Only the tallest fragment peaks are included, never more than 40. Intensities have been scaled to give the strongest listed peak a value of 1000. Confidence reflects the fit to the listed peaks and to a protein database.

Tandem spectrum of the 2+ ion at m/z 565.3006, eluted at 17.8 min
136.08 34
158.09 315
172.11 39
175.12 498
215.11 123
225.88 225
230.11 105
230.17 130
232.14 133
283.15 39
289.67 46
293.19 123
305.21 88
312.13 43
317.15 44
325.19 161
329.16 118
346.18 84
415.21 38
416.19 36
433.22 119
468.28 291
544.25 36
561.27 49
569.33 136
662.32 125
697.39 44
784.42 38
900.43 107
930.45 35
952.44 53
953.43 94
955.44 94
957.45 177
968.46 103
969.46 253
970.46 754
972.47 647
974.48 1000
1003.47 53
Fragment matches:
175.12  y1 +R
232.14  y2 +G
346.18  y3 +N
433.22  y4 +S
561.27  y5 +Q
662.32  y6 +T
468.28  b1 +[TMTpro]-Y
569.33  b2 +T
697.39  b3 +Q
784.42  b4 +S
158.09  y1-NH3
215.11  y2-NH3
329.16  y3-NH3
415.21  y4-H2O
416.19  y4-NH3
544.25  y5-NH3
317.15  TQS internal
136.08  Y immonium
305.21  cleaved tag
Best match: [TMTpro]-YTQSNGR
Certainty: 0.99
Mods: a TMTpro tag on the N-terminus
Calculated monoisotopic mass: 1128.5848 Da
Error: +1.6 ppm
Intensity explained: 35%
Backbone bonds with an ion: 6 of 6
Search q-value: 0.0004
Precursor neutral mass: 1128.587 Da

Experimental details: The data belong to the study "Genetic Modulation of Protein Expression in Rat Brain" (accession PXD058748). The sample originates from Rattus norvegicus. Experimental condition: material: whole brain. Digestion enzyme: trypsin. Acquisition: HCD on Orbitrap Fusion.